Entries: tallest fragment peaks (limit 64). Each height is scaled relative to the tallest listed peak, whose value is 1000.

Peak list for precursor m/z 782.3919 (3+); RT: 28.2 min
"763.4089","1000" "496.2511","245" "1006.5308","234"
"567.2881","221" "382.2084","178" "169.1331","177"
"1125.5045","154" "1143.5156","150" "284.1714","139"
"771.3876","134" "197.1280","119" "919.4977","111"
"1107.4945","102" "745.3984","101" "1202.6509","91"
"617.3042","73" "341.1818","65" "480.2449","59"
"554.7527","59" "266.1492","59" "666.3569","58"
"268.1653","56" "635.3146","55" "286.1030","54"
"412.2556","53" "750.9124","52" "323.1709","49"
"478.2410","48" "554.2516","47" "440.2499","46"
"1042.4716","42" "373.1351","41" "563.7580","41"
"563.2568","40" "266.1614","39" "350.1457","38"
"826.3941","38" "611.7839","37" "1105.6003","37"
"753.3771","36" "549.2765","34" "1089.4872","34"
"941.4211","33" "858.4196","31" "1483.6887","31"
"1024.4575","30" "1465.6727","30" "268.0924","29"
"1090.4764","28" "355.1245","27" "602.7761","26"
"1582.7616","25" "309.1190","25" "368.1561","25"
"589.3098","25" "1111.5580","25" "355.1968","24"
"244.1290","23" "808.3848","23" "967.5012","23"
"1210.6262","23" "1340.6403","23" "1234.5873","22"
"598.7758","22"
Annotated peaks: y2+ +HK (284.17) | y4+ +PD (496.25) | y5+ +A (567.29) | y6+ +V (666.36) | y7+ +P (763.41) | y7++ (382.21) | y9+ +GV (919.50) | y10+ +S (1006.53) | y11+ +V (1105.60) | y12+ +P (1202.65) | b2+ +(+42.01)-EN (286.10) | b3+ +S (373.14) | b7+ (826.39) | b8+ +D (941.42) | b9+ +T (1042.47) | b10+ +T (1143.52) | b14+ (1483.69) | b15+ +V (1582.76) | y2-H2O+ (266.16) | y4-H2O+ (478.24) | y5-H2O+ (549.28) | y7-H2O+ (745.40) | b2-H2O+ (268.09) | b3-H2O+ (355.12) | b7-H2O+ (808.38) | b9-H2O+ (1024.46) | b10-H2O+ (1125.50) | b10-H2O++ (563.26) | b11-H2O++ (611.78) | b14-H2O+ (1465.67) | internal PV-CO (169.13) | internal PV (197.13) | internal VSG (244.13) | internal PVA (268.17) | internal PVSG (341.18) | internal PDH (350.15) | internal PEK (355.20) | internal PVSGV (440.25) | internal PVAPD (480.24) | internal PVAPDH (617.30) | b10-H2O++ isotope (563.76)
Best candidate: (+42.01)-ENSPEKVDTTPVSGVPVAPDHK [highly likely]
Modifications: acetylation on the N-terminus
Molecular formula: C101H161N27O37
Calculated mass: 2344.1547 Da
Precursor mass error: -0.3 ppm
Intensity explained: 80%
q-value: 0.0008
From protein: YD repeat protein (Fjoh_0606, A5FMC0)
Position in protein: 2195-2216
Organism: Flavobacterium johnsoniae
Measured neutral mass: 2344.154 Da
Order taken from the database: E1-N2, P4-V7, P19-D20, H21-K22

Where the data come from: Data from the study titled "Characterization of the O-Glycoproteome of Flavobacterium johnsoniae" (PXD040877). The biological source of the sample is Flavobacterium johnsoniae UW101. Experimental condition: strain: UW101; extract: SDS-PAGE gel bands, trypsin digest. Proteolysis: trypsin. Instrument | Orbitrap Fusion Lumos.